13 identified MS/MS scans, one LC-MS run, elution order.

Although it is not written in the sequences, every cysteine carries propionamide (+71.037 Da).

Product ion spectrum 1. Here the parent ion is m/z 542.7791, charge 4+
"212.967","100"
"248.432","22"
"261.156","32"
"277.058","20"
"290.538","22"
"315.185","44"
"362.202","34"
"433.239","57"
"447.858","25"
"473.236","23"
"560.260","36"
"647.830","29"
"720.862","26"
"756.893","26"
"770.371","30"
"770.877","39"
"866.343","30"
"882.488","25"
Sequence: KGSEASPASRPPETSGPVATNK
Conf.: strong, 90%
Other possibilities: none in contention
Error: +0.2 ppm | Order taken from the database: K1-A5, P7-A8, S9-E13, T14-G16, P17-V18, N21-K22
Fragment assignments: 261.156 -> y2; 315.185 -> y6²⁺; 362.202 -> y3; 433.239 -> y4; 473.236 -> b5; 560.260 -> b6; 647.830 -> b13²⁺; 720.862 -> y14²⁺; 770.371 -> b16²⁺; 770.877 -> b16²⁺ isotope

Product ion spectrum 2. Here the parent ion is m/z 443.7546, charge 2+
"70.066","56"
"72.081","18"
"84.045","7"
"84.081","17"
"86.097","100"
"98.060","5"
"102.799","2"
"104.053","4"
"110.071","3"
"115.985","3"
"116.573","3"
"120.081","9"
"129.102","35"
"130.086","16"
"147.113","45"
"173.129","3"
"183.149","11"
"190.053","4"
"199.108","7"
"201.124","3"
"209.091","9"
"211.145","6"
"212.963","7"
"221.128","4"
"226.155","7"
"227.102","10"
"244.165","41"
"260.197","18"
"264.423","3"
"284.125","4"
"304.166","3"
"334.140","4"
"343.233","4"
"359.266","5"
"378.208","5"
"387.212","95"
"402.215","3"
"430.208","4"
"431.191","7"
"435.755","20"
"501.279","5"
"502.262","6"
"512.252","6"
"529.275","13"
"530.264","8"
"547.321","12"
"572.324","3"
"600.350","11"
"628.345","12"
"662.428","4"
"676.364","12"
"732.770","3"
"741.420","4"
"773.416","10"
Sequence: LPEGFVPK
Conf.: very strong, 98%
Other possibilities: none in contention
Error: -1.5 ppm | Order taken from the database: G4-F5
Fragment assignments: 70.066 -> imm P; 72.081 -> imm V; 84.045 -> imm E-H2O; 84.081 -> imm K-NH3; 86.097 -> imm L/I; 120.081 -> imm F; 129.102 -> y1-H2O; 130.086 -> y1-NH3; 147.113 -> y1; 183.149 -> a2; 199.108 -> internal PE-CO; 209.091 -> internal PE-H2O; 211.145 -> b2; 226.155 -> y2-H2O; 227.102 -> internal PE; 244.165 -> y2; 284.125 -> internal PEG; 304.166 -> internal GFV; 334.140 -> internal EGF; 343.233 -> y3; 378.208 -> y7-H2O²⁺; 387.212 -> y7²⁺; 431.191 -> internal PEGF; 547.321 -> y5; 676.364 -> y6; 773.416 -> y7

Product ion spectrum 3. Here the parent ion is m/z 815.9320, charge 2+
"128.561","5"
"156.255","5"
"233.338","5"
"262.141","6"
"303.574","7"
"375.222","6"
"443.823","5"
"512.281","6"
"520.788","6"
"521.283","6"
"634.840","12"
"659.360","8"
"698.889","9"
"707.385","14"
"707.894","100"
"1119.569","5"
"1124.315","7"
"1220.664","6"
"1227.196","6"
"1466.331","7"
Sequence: TDPPYHLVPVHLDK
Conf.: strong, 90%
Other possibilities: none in contention
Error: -1.3 ppm | Order taken from the database: T1-D2, Y5-V10, D13-K14
Fragment assignments: 262.141 -> y2; 375.222 -> y3; 512.281 -> y4; 520.788 -> y9-NH3²⁺; 659.360 -> y11²⁺; 698.889 -> y12-H2O²⁺; 707.385 -> internal PPYHLV; 707.894 -> y12²⁺; 1119.569 -> b10; 1220.664 -> y10

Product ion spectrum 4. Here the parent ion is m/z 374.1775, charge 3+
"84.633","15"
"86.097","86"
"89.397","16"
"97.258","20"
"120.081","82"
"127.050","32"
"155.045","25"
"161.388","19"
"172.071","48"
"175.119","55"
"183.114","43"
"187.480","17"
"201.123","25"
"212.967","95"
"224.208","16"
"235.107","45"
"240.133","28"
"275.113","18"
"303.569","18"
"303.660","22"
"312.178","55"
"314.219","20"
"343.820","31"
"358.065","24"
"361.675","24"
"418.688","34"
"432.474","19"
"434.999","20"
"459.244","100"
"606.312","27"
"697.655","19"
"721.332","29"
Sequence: GNLDDFFHR
Conf.: very strong, 99%
Other possibilities: none in contention
Error: +0.8 ppm | Order taken from the database: G1-N2
Fragment assignments: 86.097 -> imm L/I; 120.081 -> imm F; 155.045 -> b2-NH3; 172.071 -> b2; 175.119 -> y1; 303.660 -> y4²⁺; 312.178 -> y2; 418.688 -> y6²⁺; 459.244 -> y3; 606.312 -> y4; 721.332 -> y5

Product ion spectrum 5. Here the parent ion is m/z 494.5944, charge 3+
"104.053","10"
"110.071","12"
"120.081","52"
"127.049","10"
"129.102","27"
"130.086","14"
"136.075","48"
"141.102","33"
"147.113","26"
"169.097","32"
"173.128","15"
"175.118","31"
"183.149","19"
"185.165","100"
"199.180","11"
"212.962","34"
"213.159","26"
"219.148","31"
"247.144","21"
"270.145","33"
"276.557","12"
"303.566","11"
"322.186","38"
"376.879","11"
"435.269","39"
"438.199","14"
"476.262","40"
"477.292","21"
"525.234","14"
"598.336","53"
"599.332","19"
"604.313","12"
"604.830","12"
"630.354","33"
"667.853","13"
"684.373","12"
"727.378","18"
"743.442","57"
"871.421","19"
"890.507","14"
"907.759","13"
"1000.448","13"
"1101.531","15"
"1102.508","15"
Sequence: VIPATEGSEYLFR
Conf.: very strong, 99%
Other possibilities: none in contention
Error: +3.5 ppm | Order taken from the database: V1-I2, P3-A4, T5-E6, G7-S8
Fragment assignments: 120.081 -> imm F; 136.075 -> imm Y; 175.118 -> y1; 185.165 -> a2; 213.159 -> b2; 270.145 -> internal PAT; 322.186 -> y2; 435.269 -> y3; 598.336 -> y4; 727.378 -> y5; 871.421 -> y7; 1101.531 -> y9

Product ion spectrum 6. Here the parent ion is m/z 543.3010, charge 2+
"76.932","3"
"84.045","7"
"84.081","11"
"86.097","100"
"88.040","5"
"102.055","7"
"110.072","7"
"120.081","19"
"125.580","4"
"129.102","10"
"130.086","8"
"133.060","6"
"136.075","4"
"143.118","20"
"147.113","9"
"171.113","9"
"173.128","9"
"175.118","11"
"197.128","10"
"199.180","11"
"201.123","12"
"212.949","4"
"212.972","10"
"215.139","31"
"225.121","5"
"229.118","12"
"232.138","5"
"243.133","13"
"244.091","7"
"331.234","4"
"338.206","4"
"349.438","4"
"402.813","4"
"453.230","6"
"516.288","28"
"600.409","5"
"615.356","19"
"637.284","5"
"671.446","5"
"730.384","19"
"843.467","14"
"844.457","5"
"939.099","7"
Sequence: ELLDVGNIGR
Conf.: very strong, 99%
Other possibilities: none in contention
Error: -0.2 ppm | Order taken from the database: E1-L2, G6-I8
Fragment assignments: 84.045 -> imm E-H2O; 86.097 -> imm L/I; 88.040 -> imm D; 102.055 -> a1; 143.118 -> internal IG-CO; 171.113 -> internal IG; 175.118 -> y1; 201.123 -> internal LD-CO; 215.139 -> a2; 225.121 -> b2-H2O; 229.118 -> internal LD; 232.138 -> y2; 243.133 -> b2; 338.206 -> b3-H2O; 453.230 -> b4-H2O; 516.288 -> y5; 615.356 -> y6; 730.384 -> y7; 843.467 -> y8

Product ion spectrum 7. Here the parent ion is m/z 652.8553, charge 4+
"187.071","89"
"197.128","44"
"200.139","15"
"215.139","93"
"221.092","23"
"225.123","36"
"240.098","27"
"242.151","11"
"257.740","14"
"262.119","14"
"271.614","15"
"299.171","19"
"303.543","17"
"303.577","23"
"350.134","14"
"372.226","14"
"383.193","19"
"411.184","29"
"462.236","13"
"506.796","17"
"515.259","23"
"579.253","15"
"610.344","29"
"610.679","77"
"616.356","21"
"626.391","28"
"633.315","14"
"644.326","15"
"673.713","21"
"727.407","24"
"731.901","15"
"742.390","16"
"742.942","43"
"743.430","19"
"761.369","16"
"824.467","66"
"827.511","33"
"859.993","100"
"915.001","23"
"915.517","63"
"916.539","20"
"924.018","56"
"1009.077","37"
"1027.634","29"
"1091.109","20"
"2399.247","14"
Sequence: ELGEYGLQAYTEVKTVTVRVPQK
Conf.: strong, 90%
Other possibilities: none in contention
Error: +0.5 ppm | Order taken from the database: E1-E4, G6-L7, T11-K14, T15-V16, T17-V20, P21-K23
Fragment assignments: 187.071 -> internal GE; 197.128 -> internal VP; 215.139 -> a2; 221.092 -> internal YG; 225.123 -> b2-H2O; 242.151 -> internal LQ; 299.171 -> internal GLQ; 350.134 -> internal GEY; 372.226 -> y3; 411.184 -> b4-H2O; 462.236 -> internal YGLQ; 616.356 -> y16³⁺; 727.407 -> y19³⁺; 742.942 -> y13²⁺; 824.467 -> y14²⁺; 827.511 -> y7; 859.993 -> y15²⁺; 915.001 -> y16-H2O²⁺; 915.517 -> y16-NH3²⁺; 924.018 -> y16²⁺; 1009.077 -> y18²⁺; 1027.634 -> y9

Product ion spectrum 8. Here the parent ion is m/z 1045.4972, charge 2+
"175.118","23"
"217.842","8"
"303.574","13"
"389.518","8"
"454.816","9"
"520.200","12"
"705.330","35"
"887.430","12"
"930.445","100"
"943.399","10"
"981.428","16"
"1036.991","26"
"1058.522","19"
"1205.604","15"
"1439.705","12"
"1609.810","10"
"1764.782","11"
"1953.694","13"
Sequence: ETSYGLSFFKPQPGNFDR
Conf.: strong, 90%
Other possibilities: none in contention
Error: -5.1 ppm | Order taken from the database: E1-Y4, G5-L6, S7-F8, F9-K10, P11-Q12, P13-D17
Fragment assignments: 175.118 -> y1; 520.200 -> b5-H2O; 705.330 -> y6; 930.445 -> y8; 1036.991 -> parent-NH3²⁺; 1205.604 -> y10; 1439.705 -> y12; 1609.810 -> y14

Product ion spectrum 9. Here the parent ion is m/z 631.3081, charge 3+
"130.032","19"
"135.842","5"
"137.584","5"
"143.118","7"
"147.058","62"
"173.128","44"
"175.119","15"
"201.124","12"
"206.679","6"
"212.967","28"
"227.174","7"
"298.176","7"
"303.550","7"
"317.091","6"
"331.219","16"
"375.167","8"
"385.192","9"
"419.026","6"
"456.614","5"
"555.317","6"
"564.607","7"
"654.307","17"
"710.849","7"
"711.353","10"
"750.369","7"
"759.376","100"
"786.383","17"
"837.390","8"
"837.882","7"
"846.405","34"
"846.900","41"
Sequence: SLCPISWVSTWDDRR
Conf.: strong, 90%
Other possibilities: none in contention
Error: -1.2 ppm | Order taken from the database: S1-L2, S6-D13
Fragment assignments: 173.128 -> a2; 175.119 -> y1; 201.124 -> b2; 298.176 -> internal PIS; 331.219 -> y2; 375.167 -> b3; 385.192 -> internal LCP; 654.307 -> y10²⁺; 710.849 -> y11²⁺; 711.353 -> y11²⁺ isotope; 750.369 -> y12-H2O²⁺; 759.376 -> y12²⁺; 837.390 -> y13-H2O²⁺; 837.882 -> y13-NH3²⁺; 846.405 -> y13²⁺; 846.900 -> y13²⁺ isotope

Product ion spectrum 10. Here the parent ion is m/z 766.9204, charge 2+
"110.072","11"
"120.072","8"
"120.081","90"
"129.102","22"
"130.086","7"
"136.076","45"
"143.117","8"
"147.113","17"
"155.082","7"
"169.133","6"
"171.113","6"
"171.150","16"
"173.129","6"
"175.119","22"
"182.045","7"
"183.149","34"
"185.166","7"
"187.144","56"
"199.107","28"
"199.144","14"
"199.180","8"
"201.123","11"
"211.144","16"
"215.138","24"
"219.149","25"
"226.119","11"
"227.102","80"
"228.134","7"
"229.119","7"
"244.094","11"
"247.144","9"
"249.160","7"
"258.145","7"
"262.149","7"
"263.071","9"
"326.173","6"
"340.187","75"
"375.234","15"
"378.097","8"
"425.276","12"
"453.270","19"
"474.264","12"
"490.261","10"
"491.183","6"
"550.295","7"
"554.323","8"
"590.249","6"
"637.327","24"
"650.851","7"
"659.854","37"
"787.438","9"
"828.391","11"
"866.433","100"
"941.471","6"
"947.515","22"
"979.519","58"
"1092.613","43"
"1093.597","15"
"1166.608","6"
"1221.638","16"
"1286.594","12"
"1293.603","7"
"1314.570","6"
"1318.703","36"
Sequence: TLPELITQFDLSR
Conf.: very strong, 99%
Other possibilities: none in contention
Error: +1.1 ppm | Order taken from the database: T1-L2, T7-Q8
Fragment assignments: 120.081 -> imm F; 173.129 -> internal LS-CO; 175.119 -> y1; 183.149 -> internal LP-CO; 187.144 -> a2; 199.107 -> internal PE-CO; 201.123 -> internal LS; 211.144 -> internal LP; 215.138 -> b2; 227.102 -> internal PE; 229.119 -> internal DL; 262.149 -> y2; 340.187 -> internal LPE; 375.234 -> y3; 453.270 -> internal LPEL; 490.261 -> y4; 554.323 -> b5; 637.327 -> y5; 650.851 -> y11-H2O²⁺; 659.854 -> y11²⁺; 866.433 -> y7; 979.519 -> y8; 1092.613 -> y9; 1221.638 -> y10; 1318.703 -> y11
Likely co-fragmented peptide: DM[Oxidation]DLVEVNEAFAPQYLAVEK, 3+, precursor 766.37. Ions: 147.113 -> y1; 263.071 -> b2; 378.097 -> b3; 491.183 -> b4; 590.249 -> b5; 947.515 -> y8

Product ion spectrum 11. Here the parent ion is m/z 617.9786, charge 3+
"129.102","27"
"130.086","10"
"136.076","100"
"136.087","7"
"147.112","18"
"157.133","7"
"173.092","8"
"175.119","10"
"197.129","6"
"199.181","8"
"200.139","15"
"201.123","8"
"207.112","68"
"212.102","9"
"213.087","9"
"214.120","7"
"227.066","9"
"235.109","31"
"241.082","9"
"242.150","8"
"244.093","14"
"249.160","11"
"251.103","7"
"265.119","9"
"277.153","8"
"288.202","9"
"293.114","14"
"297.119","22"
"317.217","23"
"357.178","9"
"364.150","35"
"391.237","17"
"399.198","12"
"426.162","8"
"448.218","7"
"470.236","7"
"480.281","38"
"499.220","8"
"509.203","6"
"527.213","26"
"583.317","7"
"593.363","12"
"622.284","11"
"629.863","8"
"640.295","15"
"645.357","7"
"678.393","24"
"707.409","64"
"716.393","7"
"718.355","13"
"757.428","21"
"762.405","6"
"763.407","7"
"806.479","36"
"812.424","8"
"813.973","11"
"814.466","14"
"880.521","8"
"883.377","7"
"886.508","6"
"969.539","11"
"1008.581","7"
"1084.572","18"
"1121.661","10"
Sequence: SFEYIQDYVNIYGLK
Conf.: very strong, 99%
Other possibilities: none in contention
Error: +2.6 ppm | Order taken from the database: S1-F2, G13-L14
Fragment assignments: 129.102 -> y1-H2O; 130.086 -> y1-NH3; 136.076 -> imm Y; 147.112 -> y1; 207.112 -> a2; 214.120 -> internal VN; 235.109 -> b2; 242.150 -> internal IQ; 244.093 -> internal QD; 249.160 -> internal YI-CO; 265.119 -> internal EY-CO; 277.153 -> internal YI; 293.114 -> internal EY; 317.217 -> y3; 357.178 -> internal IQD; 364.150 -> b3; 448.218 -> internal NIYG; 480.281 -> y4; 499.220 -> a4; 509.203 -> b4-H2O; 527.213 -> b4; 593.363 -> y5; 622.284 -> b5-H2O; 640.295 -> b5; 707.409 -> y6; 806.479 -> y7; 883.377 -> b7; 969.539 -> y8; 1084.572 -> y9

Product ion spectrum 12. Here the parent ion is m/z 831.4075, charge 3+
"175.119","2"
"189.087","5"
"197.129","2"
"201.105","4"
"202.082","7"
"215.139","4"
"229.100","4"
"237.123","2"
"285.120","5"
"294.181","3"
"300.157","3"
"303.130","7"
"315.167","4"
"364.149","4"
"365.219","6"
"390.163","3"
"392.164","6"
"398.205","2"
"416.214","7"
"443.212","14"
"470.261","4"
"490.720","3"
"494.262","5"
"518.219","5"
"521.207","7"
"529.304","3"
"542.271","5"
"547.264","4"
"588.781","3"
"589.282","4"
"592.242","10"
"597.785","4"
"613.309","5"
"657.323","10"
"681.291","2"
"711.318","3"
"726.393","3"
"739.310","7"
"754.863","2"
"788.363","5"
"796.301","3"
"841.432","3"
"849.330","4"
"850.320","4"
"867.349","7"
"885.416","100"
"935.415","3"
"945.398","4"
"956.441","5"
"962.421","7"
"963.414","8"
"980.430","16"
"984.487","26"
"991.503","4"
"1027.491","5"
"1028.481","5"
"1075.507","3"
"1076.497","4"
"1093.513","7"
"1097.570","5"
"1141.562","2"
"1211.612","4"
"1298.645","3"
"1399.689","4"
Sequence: TSNSQYDALITSNLVPMYEAFK
Conf.: very strong, 99%
Other possibilities: none in contention
Error: +2.6 ppm | Order taken from the database: T1-S2, D7-A8, F21-K22
Fragment assignments: 189.087 -> b2; 197.129 -> internal VP; 201.105 -> internal PM-CO; 202.082 -> internal SN; 215.139 -> internal IT; 229.100 -> internal PM; 285.120 -> b3-H2O; 294.181 -> y2; 300.157 -> internal DAL; 303.130 -> b3; 315.167 -> internal SNL; 364.149 -> internal YEA; 365.219 -> y3; 390.163 -> b4; 392.164 -> internal PMY; 416.214 -> internal ITSN; 443.212 -> y7²⁺; 494.262 -> y4; 518.219 -> b5; 521.207 -> internal PMYE; 592.242 -> internal PMYEA; 657.323 -> y5; 681.291 -> b6; 739.310 -> internal PMYEAF; 788.363 -> y6; 849.330 -> b8-H2O; 850.320 -> b8-NH3; 867.349 -> b8; 885.416 -> y7; 962.421 -> b9-H2O; 963.414 -> b9-NH3; 980.430 -> b9; 984.487 -> y8; 1075.507 -> b10-H2O; 1076.497 -> b10-NH3; 1093.513 -> b10; 1097.570 -> y9; 1211.612 -> y10; 1298.645 -> y11; 1399.689 -> y12

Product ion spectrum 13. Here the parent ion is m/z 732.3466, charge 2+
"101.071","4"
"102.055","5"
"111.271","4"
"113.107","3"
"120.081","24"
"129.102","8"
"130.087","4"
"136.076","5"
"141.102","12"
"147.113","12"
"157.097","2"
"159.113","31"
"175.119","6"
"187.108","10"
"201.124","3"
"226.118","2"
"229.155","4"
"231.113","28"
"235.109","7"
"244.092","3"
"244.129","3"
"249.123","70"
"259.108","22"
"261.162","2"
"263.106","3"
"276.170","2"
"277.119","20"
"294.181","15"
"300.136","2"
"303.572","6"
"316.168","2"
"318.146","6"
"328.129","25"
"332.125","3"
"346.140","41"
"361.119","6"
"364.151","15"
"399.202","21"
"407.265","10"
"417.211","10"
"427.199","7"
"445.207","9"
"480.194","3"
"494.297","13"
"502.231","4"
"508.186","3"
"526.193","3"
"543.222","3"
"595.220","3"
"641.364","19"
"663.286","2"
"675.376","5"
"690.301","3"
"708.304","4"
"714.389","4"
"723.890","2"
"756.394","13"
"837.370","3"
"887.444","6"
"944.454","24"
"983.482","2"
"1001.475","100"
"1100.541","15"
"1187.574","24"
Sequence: EFSVGGMDFSLFK
Conf.: very strong, 99%
Other possibilities: none in contention
Error: -1.1 ppm | Order taken from the database: E1-F2, G6-M7
Fragment assignments: 102.055 -> a1; 120.081 -> imm F; 129.102 -> y1-H2O; 130.087 -> y1-NH3; 147.113 -> y1; 157.097 -> internal VG; 159.113 -> internal SV-CO; 187.108 -> internal SV; 201.124 -> internal SL; 226.118 -> internal SVG-H2O; 235.109 -> internal FS; 244.129 -> internal SVG; 249.123 -> a2; 259.108 -> b2-H2O; 261.162 -> internal LF; 276.170 -> y2-H2O; 277.119 -> b2; 294.181 -> y2; 346.140 -> b3-H2O; 361.119 -> internal GGMD; 364.151 -> b3; 407.265 -> y3; 445.207 -> b4-H2O; 494.297 -> y4; 502.231 -> b5-H2O; 641.364 -> y5; 708.304 -> b7; 756.394 -> y6; 944.454 -> y8; 1001.475 -> y9; 1100.541 -> y10; 1187.574 -> y11

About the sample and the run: Sample species: Bos taurus. Recorded for this sample: strain: German Holstein; material: kidney cortex and medulla; medium: total mixed ration, 15% crude protein. The digest was prepared with trypsin. Instrument: Q Exactive HF.